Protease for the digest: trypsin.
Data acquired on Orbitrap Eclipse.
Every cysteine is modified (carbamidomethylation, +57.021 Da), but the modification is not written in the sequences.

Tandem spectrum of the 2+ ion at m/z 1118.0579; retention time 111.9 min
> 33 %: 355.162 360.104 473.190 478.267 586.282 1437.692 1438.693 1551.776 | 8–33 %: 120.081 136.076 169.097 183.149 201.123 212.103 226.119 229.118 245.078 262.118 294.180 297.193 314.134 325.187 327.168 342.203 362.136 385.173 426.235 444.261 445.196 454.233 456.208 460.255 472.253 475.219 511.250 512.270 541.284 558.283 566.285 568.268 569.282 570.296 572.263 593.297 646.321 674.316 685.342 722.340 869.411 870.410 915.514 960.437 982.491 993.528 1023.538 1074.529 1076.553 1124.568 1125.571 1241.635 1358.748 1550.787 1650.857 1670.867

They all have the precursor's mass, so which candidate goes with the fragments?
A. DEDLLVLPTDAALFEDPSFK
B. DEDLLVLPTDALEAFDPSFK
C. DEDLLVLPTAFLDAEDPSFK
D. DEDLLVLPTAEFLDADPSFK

The peptide is DEDLLVLPTDAALFEDPSFK (A). The matched b and y ions number 14 for A, 11 for B, 11 for C and 10 for D.

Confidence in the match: 99%
Annotated peaks:
360.104: b3
478.267: y4
473.190: b4
586.282: b5
1437.692: y13
245.078: b2
685.342: b6
120.081: imm F
456.208: PTDAA internal
982.491: y8
1125.571: y10 isotope
722.340: y6
445.196: a4
593.297: y5
294.180: y2
314.134: PTD internal
1124.568: y10
460.255: y4-H2O
558.283: a5
1550.787: y14
385.173: PTDA internal
342.203: DLL internal
568.268: b5-H2O
869.411: y7